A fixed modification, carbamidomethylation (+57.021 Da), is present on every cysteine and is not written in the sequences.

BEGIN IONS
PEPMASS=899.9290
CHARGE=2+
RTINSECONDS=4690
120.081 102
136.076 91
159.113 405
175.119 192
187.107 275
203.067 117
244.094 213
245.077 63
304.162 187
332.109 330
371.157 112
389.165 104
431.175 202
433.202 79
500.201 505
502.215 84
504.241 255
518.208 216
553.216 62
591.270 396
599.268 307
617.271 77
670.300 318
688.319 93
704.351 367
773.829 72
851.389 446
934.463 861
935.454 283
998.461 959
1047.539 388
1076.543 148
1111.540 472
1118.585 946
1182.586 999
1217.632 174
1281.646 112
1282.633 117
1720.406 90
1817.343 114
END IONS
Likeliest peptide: SVSDEVAIFM(ox)ISAEER
Probability correct: 99%
Modified residues: oxidation on M10 | Molecular formula: C76H123N19O29S | Theoretical neutral mass: 1797.8455 Da | Precursor error: -1.1 ppm | Explained intensity: 87% | Backbone bonds with an ion: 13 of 15 | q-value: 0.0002 | Species: Drosophila melanogaster | Order not shown by the fragments: S1-V2, S3-D4
Peak identities:
y1 +R 175.119
y2 +E 304.162
y3 +E 433.202
y4 +A 504.241
y5 +S 591.270
y6 +I 704.351
y7 +M(ox) 851.389
y8 +F 998.461
y9 +I 1111.540
y10 +A 1182.586
y11 +V 1281.646
b2 +SV 187.107
b4 +SD 389.165
b5 +E 518.208
b6 +V 617.271
b7 +A 688.319
y8-CH4SO 934.463
y9-CH4SO 1047.539
y10-CH4SO 1118.585
b4-H2O 371.157
b5-H2O 500.201
b6-H2O 599.268
b7-H2O 670.300
a2 159.113
SD internal 203.067
DE internal 245.077
SDE internal 332.109
VSDE internal 431.175
F immonium 120.081

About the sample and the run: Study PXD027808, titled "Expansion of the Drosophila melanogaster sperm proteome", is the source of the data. The sample is from Drosophila melanogaster. Sample conditions: strain: w1118; material: sperm from seminal vesicles; time: 7 days old; medium: cornmeal medium. Proteins were subjected to digestion with trypsin. The measurements were made on Q Exactive.